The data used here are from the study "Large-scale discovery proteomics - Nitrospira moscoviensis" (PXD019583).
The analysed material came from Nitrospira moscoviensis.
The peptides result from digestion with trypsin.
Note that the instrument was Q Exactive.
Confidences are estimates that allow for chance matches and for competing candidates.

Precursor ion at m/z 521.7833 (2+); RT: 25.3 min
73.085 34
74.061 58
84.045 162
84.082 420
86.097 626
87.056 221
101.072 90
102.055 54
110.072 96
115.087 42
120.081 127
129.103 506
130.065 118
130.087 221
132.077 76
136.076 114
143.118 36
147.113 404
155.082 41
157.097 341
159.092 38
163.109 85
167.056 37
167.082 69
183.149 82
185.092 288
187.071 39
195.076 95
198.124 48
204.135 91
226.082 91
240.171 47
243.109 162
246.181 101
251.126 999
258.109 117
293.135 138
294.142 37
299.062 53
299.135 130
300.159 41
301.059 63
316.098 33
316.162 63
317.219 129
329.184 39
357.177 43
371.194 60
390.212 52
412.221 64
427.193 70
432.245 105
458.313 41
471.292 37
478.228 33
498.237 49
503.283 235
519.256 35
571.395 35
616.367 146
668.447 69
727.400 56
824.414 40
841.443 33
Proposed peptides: {"(+27.99)-GVNQLADAVK": "strong"}
Mods: formylation on the N-terminus; Calculated monoisotopic mass: 1041.5455 Da; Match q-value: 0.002; Source protein: Chaperonin GroEL (groEL, A0A0K2G9S5); Residues: 18-27; Neutral mass: 1041.552 Da; Order not shown by the fragments: G1-V2
Assigned peaks: imm(Q-17) at 84.045 | imm(K-17) at 84.082 | imm(L/I) at 86.097 | imm(N) at 87.056 | imm(Q) at 101.072 | y1-18 at 129.103 | y1-17 at 130.087 | y1 at 147.113 | a2 at 157.097 | b2-18 at 167.082 | b2 at 185.092 | y2 at 246.181 | int. ADA at 258.109 | b3 at 299.135 | y3 at 317.219 | int. ADAV at 357.177 | int. LADA at 371.194 | b4 at 427.193 | y4 at 432.245 | y5 at 503.283 | y6 at 616.367 | y7-17 at 727.400 | y8-17 at 841.443